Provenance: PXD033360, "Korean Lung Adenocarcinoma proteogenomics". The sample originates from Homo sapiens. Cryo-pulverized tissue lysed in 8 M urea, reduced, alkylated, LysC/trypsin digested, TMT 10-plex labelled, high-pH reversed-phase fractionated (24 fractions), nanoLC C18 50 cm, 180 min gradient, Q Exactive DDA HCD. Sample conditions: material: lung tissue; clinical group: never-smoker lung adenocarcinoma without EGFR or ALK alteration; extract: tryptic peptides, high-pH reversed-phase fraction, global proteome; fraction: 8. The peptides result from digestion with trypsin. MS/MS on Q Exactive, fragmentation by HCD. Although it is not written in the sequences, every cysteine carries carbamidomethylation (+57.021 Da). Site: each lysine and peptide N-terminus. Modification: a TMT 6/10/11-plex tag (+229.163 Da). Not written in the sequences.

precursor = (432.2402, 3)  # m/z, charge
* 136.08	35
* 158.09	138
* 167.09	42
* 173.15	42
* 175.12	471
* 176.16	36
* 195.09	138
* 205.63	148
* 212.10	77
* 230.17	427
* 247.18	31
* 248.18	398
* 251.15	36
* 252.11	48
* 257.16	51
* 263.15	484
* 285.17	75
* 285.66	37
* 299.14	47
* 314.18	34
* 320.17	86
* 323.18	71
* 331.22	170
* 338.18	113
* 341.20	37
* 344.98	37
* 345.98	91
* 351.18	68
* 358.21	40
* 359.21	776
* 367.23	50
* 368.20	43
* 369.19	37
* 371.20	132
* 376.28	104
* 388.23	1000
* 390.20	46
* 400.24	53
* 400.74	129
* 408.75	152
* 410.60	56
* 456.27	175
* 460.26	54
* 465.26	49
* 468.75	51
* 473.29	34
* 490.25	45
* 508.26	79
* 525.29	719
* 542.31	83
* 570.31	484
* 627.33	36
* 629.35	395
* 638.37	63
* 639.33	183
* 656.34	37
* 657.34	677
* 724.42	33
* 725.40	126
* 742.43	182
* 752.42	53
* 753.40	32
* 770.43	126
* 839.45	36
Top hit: EPNSLHGGVR
Probability correct: 0.99
Mods: only the fixed ones
Formula: C52[13C]4H92N17[15N]O17
Monoisotopic mass: 1293.6992 Da
Error: -0.4 ppm
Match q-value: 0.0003
Protein: Galactose mutarotase (GALM, Q96C23)
Protein's organism: Homo sapiens
Residues the ladder does not order: G7-V9
Peak identities:
158.09 y1-17
167.09 int(HG-28)
175.12 y1
195.09 int(HG)
212.10 int(PN)
230.17 cleaved tag
251.15 int(LH)
252.11 int(HGG)
257.16 y2-17
263.15 y5(2+)
299.14 int(PNS)
314.18 y3-17
320.17 int(SLH-18)
331.22 a1
338.18 int(SLH)
351.18 int(HGGV)
359.21 b1
371.20 y4-17
388.23 y4
456.27 b2
468.75 y9(2+)
508.26 y5-17
525.29 y5
542.31 a3
570.31 b3
629.35 a4
638.37 y6
639.33 b4-18
657.34 b4
725.40 y7
742.43 a5
752.42 b5-18
753.40 b5-17
770.43 b5
839.45 y8